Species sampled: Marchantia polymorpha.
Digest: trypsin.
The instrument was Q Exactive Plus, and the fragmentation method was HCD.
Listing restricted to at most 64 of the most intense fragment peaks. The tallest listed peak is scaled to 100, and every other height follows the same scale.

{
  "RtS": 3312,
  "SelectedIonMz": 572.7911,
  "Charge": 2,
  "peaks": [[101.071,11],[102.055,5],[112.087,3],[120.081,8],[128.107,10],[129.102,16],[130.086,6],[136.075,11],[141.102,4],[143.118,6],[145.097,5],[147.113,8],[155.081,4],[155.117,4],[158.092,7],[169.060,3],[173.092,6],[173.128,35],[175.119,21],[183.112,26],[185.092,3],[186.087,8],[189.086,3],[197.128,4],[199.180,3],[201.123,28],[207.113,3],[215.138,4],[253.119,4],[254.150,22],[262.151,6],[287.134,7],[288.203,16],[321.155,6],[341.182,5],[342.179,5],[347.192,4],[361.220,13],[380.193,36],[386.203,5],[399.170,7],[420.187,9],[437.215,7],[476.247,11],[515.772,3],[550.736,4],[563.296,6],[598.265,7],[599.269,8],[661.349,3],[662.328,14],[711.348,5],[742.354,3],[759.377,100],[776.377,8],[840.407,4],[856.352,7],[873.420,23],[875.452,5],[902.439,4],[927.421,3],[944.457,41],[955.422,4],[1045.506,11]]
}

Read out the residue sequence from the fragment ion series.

The precursor is at m/z 572.7911, its charge is 2+, and its neutral mass is 1143.568 Da.

Reading the y ions from the C-terminus, with water plus a proton (19.018) as the start:
y1 175.119: +156.101 = R
y2 262.151: +87.032 = S
y3 361.220: +99.069 = V
y4 476.247: +115.027 = D
y5 662.328: +186.081 = W
y6 759.377: +97.049 = P
y7 873.420: +114.043 = N
y8 944.457: +71.037 = A
y9 1045.506: +101.049 = T
End of the y ladder to MH+: 99.07 = V

Series: b; read from: N-terminus; start: a proton (1.007):
b2 201.123: +200.116 = a gap that may be L/I + S, or T + V (this step gives no order)
b4 386.203: +185.080 = a gap that may be A + N, or G + Q (this step gives no order)

VTANPWDVSR, calculated mass 1143.567 Da, is the peptide that was matched.

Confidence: 0.99
Assigned peaks:
* 112.087 = imm R-NH3
* 145.097 = int. TA-CO
* 155.081 = int. TA-H2O
* 158.092 = y1-NH3
* 173.092 = int. TA
* 173.128 = a2
* 175.119 = y1
* 183.112 = b2-H2O
* 186.087 = int. AN
* 201.123 = b2
* 254.150 = b3-H2O
* 262.151 = y2
* 287.134 = int. TAN
* 361.220 = y3
* 380.193 = y6++
* 386.203 = b4
* 437.215 = y7++
* 476.247 = y4
* 662.328 = y5
* 742.354 = y6-NH3
* 759.377 = y6
* 873.420 = y7
* 944.457 = y8
* 1045.506 = y9